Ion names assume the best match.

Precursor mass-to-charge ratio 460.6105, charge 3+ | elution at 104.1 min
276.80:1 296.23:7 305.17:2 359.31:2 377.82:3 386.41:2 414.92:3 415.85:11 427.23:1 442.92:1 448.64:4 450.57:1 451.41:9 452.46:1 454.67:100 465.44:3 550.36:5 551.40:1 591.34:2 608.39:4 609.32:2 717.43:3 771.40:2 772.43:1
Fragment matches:
772.43 → y4
608.39 → b3 +(tmtpro)-VGF
771.40 → b4 +Y
414.92 → b5++ +G
465.44 → b6++ +T
451.41 → y1 or y5-H2O++
454.67 → p-H2O+++
Candidate sequences:
- (tmtpro)-VGFYGTK(tmtpro): 98%
Calculated mass: 1378.8106 Da | Error: -0.7 ppm | Intensity explained: 70% | Bonds covered: 4 of 6 | Source protein: Dedicator of cytokinesis protein 7 (DOCK7, Q96N67) | Measured neutral mass: 1378.810 Da

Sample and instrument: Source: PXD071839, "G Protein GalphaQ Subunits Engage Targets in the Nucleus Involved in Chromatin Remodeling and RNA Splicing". The sample was obtained from Homo sapiens. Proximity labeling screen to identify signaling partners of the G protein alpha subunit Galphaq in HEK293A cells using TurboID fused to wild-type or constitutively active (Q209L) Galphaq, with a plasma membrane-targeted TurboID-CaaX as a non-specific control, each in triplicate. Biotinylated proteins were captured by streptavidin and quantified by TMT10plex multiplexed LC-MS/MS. Sample details: strain: HEK293A; material: cells; extract: streptavidin pulldown of biotinylated proteins; multiplexed conditions: Galphaq(Q209L)-TurboID, Galphaq(wild type)-TurboID, TurboID-CaaX control. Protein digestion was performed with trypsin. Note that the data were acquired on Orbitrap Fusion with CID fragmentation. MS2 resolution: low (0.5 m/z tolerance).